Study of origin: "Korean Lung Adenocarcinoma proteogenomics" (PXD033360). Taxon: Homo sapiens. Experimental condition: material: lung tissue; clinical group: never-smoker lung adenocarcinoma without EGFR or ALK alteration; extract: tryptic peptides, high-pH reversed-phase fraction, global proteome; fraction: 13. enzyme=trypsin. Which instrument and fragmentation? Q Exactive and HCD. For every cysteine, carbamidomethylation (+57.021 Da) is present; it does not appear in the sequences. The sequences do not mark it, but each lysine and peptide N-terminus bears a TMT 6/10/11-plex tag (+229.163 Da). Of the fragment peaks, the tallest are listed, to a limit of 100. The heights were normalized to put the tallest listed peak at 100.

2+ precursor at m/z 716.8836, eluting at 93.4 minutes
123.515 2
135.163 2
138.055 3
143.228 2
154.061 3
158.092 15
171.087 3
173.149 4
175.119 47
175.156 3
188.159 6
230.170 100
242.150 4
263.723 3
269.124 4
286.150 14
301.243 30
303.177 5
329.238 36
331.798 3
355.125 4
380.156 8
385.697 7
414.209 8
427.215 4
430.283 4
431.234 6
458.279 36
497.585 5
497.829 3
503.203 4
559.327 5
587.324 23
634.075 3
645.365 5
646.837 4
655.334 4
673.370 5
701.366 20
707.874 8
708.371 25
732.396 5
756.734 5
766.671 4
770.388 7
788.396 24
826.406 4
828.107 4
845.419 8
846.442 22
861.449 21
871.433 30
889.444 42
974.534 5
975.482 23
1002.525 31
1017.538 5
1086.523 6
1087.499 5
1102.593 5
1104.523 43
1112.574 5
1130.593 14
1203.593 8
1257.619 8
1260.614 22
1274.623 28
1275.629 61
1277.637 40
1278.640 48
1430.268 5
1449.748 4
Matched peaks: y1 +R = 175.119 | y2 +Q = 303.177 | y3 +Q = 431.234 | y5 +TL = 645.365 | y6 +S = 732.396 | y7 +N = 846.442 | y8 +E = 975.482 | y9 +E = 1104.523 | b1 +V = 329.238 | b2 +E = 458.279 | b3 +E = 587.324 | b4 +N = 701.366 | b5 +S = 788.396 | b6 +T = 889.444 | b7 +L = 1002.525 | b8 +Q = 1130.593 | y1-NH3 = 158.092 | y2-NH3 = 286.150 | y3-NH3 = 414.209 | y9-H2O = 1086.523 | y9-NH3 = 1087.499 | b5-H2O = 770.388 | b6-H2O = 871.433 | b8-H2O = 1112.574 | a1 = 301.243 | a2 = 430.283 | a3 = 559.327 | a4 = 673.370 | a6 = 861.449 | a7 = 974.534 | a8 = 1102.593 | precursor-H2O^2 = 707.874 | precursor-NH3^2 = 708.371 | internal-LQ = 242.150 | tag ion = 230.170
Call: VEENSTLQQR, confident
Mods: only the fixed ones
Molecular formula: C56[13C]4H102N17[15N]O22
Error: +0.4 ppm
Bonds covered: 9 of 9
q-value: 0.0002
Protein: Cingulin-like protein 1 (CGNL1, Q0VF96)
Protein positions: 662-671
Precursor neutral mass: 1431.753 Da
Residues whose order the peaks leave open: none